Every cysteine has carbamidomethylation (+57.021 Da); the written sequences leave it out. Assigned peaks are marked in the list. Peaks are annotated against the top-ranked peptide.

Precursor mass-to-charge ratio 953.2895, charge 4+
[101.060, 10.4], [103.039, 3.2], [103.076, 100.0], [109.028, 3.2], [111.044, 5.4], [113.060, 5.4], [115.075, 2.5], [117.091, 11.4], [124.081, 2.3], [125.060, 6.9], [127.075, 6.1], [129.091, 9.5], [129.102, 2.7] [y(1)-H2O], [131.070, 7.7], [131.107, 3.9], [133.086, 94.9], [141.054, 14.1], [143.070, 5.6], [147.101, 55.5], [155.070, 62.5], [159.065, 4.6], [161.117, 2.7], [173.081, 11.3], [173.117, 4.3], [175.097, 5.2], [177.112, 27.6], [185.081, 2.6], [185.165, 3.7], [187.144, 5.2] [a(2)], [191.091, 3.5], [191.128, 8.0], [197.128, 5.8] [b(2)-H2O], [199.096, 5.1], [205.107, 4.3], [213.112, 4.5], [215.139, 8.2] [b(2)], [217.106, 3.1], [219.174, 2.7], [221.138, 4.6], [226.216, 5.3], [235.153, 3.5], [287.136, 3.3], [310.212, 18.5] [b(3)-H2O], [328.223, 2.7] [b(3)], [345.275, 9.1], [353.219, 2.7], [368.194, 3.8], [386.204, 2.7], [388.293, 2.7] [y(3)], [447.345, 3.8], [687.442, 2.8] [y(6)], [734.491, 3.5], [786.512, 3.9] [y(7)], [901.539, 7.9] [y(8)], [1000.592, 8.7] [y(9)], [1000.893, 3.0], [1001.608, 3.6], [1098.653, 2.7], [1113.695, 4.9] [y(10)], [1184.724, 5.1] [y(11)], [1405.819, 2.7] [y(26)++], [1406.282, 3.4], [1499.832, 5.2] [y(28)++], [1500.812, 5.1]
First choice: ITIVGTGAVGMACAISILLKDLADELALVDVALDKLK, 0.90
Molecular formula: C170H297N41O52S2; Precursor mass error: -0.2 ppm; Explained intensity: 13%; Backbone bonds with an ion: 11 of 36; Measured neutral mass: 3809.129 Da; Residues whose order the peaks leave open: I1-T2, V4-V9, G10-M11, A12-L26, A32-D34, K35-K37

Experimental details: Sample organism: Homo sapiens. Sample details: material: ejaculated spermatozoa. Enzymatic digestion was performed using trypsin. Fragment ions were generated by HCD.